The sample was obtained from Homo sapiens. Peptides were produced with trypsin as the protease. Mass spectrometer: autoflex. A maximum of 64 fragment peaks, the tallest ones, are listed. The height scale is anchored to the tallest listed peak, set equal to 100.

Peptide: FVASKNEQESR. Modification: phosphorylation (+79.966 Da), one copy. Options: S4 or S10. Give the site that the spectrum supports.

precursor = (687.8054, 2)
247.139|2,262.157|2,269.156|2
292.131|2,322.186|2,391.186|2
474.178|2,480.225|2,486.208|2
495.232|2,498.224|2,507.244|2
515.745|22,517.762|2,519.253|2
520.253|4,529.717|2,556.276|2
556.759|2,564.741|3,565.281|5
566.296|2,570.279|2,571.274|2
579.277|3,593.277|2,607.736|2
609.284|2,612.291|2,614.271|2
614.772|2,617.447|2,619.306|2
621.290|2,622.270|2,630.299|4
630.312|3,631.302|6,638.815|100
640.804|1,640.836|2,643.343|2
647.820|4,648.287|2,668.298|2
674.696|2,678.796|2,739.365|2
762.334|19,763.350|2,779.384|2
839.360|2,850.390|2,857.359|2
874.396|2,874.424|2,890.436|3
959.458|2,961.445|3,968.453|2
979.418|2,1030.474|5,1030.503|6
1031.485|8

Ion(s) y5 at 648.287, y6 at 762.334 and y7 at 890.436: match for S4, no match for S10. The site is S4: FVAS[+79.9663]KNEQESR.

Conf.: high, 99%
Fragment matches: {"480.225": "y8-H3PO4^2", "515.745": "y9-H3PO4^2", "519.253": "y4", "564.741": "y9^2", "565.281": "y10-H3PO4^2", "614.271": "y10^2", "614.772": "y10^2+i", "638.815": "parent-H3PO4^2", "648.287": "y5", "678.796": "parent-H2O^2", "762.334": "y6", "890.436": "y7", "959.458": "y8-H3PO4", "1030.503": "y9-H3PO4"}